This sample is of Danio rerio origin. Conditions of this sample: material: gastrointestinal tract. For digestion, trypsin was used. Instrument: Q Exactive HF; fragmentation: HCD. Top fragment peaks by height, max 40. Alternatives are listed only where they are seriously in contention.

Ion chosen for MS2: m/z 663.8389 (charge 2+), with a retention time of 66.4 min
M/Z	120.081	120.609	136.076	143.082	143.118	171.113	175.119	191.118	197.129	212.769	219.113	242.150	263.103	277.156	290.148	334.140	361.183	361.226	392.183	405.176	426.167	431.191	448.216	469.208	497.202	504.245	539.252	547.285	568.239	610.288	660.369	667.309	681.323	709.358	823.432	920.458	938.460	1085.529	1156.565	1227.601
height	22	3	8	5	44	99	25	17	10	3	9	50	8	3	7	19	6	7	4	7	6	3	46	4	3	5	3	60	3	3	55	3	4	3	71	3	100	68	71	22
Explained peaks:
175.119: y1 +R
290.148: y2 +D
361.183: y3 +A
448.216: y4 +S
547.285: y5 +V
660.369: y6 +L
823.432: y7 +Y
938.460: y8 +D
1085.529: y9 +F
1156.565: y10 +A
1227.601: y11 +A
171.113: b2 +VA
242.150: b3 +A
504.245: b5 +FD
667.309: b6 +Y
431.191: y4-NH3
143.118: a2
143.082: internal AA
191.118: internal AF-CO
219.113: internal AF
263.103: internal FD
277.156: internal YL
334.140: internal AFD
392.183: internal DYL
405.176: internal AAFD
426.167: internal FDY
497.202: internal AFDY
539.252: internal FDYL
120.081: imm. F
136.076: imm. Y
ID: VAAFDYLVSADR, very strong, 99%
PTMs: none; Chemical formula: C60H91N15O19; Mass error: +1.3 ppm; Cleavages seen: 11 of 11; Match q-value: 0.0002; Source protein: Acta1 protein (dpp4, B5DDZ4); Position in protein: 95-106; Species: Danio rerio; Residues whose order the peaks leave open: none